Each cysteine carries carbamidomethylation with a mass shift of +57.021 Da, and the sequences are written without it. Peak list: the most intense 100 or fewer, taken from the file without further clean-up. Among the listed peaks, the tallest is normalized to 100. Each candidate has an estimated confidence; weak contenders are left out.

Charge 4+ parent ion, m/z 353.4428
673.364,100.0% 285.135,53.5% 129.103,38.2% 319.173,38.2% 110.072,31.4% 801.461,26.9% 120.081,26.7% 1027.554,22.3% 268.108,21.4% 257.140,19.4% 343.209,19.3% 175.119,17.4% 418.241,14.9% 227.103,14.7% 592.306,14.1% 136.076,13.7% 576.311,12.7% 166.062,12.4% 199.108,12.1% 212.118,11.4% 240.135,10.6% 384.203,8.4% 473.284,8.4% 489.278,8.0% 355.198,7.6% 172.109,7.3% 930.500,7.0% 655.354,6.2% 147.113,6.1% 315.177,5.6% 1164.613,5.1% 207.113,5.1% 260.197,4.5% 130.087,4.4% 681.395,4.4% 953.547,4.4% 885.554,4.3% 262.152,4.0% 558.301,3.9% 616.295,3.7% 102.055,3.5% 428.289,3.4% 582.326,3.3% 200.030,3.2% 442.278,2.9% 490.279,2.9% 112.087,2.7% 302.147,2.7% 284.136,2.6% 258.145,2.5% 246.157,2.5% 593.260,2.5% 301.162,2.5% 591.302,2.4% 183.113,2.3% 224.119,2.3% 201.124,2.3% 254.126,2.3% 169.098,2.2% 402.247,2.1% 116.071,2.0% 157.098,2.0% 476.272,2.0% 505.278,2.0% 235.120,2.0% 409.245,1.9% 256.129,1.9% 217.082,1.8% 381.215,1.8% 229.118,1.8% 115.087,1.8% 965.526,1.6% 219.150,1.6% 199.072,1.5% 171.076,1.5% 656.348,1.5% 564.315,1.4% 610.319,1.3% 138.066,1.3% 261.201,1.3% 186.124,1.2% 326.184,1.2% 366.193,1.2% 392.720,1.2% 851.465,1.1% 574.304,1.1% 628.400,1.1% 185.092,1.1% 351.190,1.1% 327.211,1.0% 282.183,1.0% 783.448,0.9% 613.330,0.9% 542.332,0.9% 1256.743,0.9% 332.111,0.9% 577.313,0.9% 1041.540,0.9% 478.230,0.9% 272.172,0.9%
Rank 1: VFHPEKPSAVGSR, probability 99%
Matched intensity: 70%
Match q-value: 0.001
Neutral mass: 1409.742 Da
Residues the ladder does not order: none
Ion assignments:
y(7)	673.364
int FH	285.135
int VG-CO	129.103
y(3)	319.173
immonium H	110.072
y(8)	801.461
immonium F	120.081
y(10)	1027.554
int FH-CO	257.140
y(1)	175.119
y(4)	418.241
int PE	227.103
y(6)	576.311
int PE-CO	199.108
int EK-H2O	240.135
b(3)	384.203
y(5)	489.278
int PEK	355.198
y(9)	930.500
y(7)-H2O	655.354
y(11)	1164.613
y(2)	262.152
y(6)-H2O	558.301
immonium E	102.055
y(5) 13C	490.279
immonium R-NH3	112.087
y(3)-NH3	302.147
int EK	258.145
y(3)-H2O	301.162
int VG	157.098
y(10)-H2O++	505.278
int HP	235.120
int PSA	256.129
a(2)	219.150
y(12)++	656.348
int PEKPSA	610.319
b(3)-H2O	366.193
y(8)-NH3++	392.720
int PS	185.092
y(8)-H2O	783.448
y(6) 13C	577.313

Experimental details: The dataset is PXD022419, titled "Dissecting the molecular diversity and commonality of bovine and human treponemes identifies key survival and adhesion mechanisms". Sample conditions: organism: Treponema phagedenis; material: cell pellet. Digestion enzyme: trypsin. Analysis was carried out on Q Exactive.